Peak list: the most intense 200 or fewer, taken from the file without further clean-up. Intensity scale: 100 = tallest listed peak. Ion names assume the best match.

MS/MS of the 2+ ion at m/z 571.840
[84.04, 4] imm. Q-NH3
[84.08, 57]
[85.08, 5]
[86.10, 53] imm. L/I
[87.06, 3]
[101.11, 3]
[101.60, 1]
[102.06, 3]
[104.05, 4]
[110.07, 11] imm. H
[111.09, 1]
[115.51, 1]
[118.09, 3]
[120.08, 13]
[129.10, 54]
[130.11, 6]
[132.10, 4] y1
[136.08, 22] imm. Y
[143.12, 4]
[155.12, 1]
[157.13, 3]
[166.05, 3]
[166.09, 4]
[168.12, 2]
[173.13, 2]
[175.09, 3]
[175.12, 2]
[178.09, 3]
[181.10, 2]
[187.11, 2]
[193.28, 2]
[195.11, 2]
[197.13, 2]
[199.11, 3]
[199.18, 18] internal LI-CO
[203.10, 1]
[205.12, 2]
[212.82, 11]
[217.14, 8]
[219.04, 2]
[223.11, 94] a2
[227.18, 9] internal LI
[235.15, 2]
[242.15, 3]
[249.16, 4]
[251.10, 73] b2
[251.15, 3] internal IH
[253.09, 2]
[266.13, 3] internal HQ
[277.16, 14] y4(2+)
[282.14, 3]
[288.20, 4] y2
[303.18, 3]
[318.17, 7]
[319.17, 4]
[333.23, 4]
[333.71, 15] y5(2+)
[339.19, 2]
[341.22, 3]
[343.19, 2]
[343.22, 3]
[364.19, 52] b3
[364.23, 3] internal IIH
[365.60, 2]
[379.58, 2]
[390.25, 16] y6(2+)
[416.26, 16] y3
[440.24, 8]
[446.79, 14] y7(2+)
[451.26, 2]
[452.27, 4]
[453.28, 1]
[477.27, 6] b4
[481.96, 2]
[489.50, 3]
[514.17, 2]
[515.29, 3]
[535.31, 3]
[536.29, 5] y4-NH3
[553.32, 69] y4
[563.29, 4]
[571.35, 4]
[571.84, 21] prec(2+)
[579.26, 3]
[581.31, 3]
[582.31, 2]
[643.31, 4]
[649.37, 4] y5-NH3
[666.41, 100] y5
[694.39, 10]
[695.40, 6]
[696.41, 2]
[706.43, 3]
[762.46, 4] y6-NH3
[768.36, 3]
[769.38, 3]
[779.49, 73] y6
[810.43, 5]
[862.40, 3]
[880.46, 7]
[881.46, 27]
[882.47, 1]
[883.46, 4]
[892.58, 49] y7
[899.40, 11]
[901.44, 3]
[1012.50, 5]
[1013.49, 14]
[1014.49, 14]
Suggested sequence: SYLIIHQRI
P(correct): 0.75
Alternative assignments: SYLLIHQRI (prob. 0.20)

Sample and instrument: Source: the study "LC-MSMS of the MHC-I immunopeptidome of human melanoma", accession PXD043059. Sample: Homo sapiens. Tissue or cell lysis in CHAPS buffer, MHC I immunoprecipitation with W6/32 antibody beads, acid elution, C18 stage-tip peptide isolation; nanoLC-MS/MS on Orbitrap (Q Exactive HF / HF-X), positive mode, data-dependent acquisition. Conditions of this sample: extract: MHC class I immunoprecipitated peptides. Peptides analyzed as is, no protease digest.